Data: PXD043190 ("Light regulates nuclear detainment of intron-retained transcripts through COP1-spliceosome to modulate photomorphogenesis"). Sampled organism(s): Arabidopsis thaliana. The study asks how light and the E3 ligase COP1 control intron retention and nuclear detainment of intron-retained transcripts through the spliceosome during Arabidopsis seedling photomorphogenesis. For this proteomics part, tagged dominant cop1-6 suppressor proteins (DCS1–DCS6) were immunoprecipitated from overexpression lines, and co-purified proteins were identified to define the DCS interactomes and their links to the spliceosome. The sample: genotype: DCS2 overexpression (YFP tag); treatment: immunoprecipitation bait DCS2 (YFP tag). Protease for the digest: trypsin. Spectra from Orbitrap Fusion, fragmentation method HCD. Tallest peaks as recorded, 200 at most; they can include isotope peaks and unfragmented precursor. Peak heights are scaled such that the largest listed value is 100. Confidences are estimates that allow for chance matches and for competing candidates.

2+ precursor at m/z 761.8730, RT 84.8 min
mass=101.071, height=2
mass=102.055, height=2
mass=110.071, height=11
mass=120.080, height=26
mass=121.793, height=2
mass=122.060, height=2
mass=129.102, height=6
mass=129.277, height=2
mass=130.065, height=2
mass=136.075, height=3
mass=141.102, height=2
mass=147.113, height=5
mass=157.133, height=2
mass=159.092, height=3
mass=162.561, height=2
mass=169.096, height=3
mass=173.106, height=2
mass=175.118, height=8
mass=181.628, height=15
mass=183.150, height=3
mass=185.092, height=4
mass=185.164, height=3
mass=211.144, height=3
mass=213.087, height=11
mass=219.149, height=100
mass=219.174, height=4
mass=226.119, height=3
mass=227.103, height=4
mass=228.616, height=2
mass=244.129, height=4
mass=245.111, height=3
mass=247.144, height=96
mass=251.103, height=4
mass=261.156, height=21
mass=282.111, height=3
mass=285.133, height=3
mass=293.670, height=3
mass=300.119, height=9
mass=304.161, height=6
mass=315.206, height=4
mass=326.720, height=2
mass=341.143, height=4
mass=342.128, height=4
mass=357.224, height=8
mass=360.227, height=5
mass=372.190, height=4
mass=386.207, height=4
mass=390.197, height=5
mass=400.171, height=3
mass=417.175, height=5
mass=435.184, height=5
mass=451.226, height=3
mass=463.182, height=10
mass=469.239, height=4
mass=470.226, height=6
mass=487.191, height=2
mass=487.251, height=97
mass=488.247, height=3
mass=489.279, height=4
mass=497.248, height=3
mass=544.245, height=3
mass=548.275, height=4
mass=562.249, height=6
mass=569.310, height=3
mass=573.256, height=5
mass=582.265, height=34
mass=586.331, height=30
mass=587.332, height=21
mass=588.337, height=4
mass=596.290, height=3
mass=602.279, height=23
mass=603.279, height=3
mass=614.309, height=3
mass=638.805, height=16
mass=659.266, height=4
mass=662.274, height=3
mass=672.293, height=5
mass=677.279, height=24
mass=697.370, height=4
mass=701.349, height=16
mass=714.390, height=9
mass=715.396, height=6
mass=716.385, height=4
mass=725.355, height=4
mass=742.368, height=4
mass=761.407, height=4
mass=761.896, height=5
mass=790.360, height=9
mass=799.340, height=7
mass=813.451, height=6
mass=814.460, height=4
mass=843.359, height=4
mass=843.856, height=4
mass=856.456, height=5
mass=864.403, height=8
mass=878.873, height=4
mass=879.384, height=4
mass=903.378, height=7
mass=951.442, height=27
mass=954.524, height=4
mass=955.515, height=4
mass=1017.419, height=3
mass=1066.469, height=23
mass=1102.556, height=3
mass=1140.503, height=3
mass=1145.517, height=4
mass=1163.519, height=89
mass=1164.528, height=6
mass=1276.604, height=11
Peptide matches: {"FVLPDSYVDPENK": "high"}
Calculated mass: 1521.7351 Da
Precursor neutral mass: 1521.731 Da
Stretches of unproven order: F1-V2
Fragment annotation:
102.055  immonium E
120.080  immonium F
129.102  y1-H2O
136.075  immonium Y
147.113  y1
183.150  int LP-CO
185.092  int PD-CO
211.144  int LP
213.087  int PD
219.149  a2
227.103  int PE
244.129  y2-NH3
247.144  b2
251.103  int SY
261.156  y2
300.119  int PDS
341.143  int PEN
342.128  int DPE
360.227  b3
372.190  y3-H2O
390.197  y3
463.182  int PDSY
469.239  y4-H2O
470.226  y4-NH3
487.251  y4
562.249  int PDSYV
573.256  y10-H2O^2+
582.265  y10^2+
602.279  y5
603.279  y5 M+1
638.805  y11^2+
677.279  int PDSYVD
701.349  y6
864.403  y7
951.442  y8
1066.469  y9
1145.517  y10-H2O
1163.519  y10
1164.528  y10 M+1
1276.604  y11